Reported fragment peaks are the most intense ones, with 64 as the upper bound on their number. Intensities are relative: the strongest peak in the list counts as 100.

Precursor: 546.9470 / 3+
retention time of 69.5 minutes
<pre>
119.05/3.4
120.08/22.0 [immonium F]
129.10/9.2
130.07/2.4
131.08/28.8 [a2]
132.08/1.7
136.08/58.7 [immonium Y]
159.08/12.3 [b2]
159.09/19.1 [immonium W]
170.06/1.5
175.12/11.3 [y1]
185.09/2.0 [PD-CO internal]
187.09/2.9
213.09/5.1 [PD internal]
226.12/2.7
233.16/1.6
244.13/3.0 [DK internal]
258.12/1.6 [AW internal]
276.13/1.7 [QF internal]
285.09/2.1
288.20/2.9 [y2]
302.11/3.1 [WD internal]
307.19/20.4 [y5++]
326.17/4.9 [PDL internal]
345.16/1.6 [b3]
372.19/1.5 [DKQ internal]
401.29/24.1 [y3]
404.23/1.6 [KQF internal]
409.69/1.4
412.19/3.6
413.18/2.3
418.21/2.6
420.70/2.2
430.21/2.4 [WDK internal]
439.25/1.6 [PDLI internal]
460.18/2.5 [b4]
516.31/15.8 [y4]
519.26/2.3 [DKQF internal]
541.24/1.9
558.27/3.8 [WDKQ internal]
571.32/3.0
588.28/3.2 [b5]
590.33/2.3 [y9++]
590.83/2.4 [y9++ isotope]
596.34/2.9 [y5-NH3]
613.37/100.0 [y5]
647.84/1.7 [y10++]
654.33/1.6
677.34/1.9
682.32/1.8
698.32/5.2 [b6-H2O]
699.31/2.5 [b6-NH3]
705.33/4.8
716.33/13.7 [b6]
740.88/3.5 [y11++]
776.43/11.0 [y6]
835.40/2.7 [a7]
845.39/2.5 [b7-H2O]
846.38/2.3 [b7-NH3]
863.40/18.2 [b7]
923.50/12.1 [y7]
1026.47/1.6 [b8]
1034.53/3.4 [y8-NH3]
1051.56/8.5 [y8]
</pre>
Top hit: SAWDKQFYPDLIR (confident)
PTMs: none
Precursor mass error: -0.6 ppm
Intensity explained: 89%
Backbone bonds with an ion: 11 of 12
Measured neutral mass: 1637.819 Da
Order taken from the database: S1-A2

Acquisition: Sample origin: Homo sapiens. Recorded for this sample: material: lung tissue; clinical group: lung adenocarcinoma tumor; method: nanoLC-MS/MS, Q Exactive Plus, data-dependent, label-free. Which fragmentation method? HCD.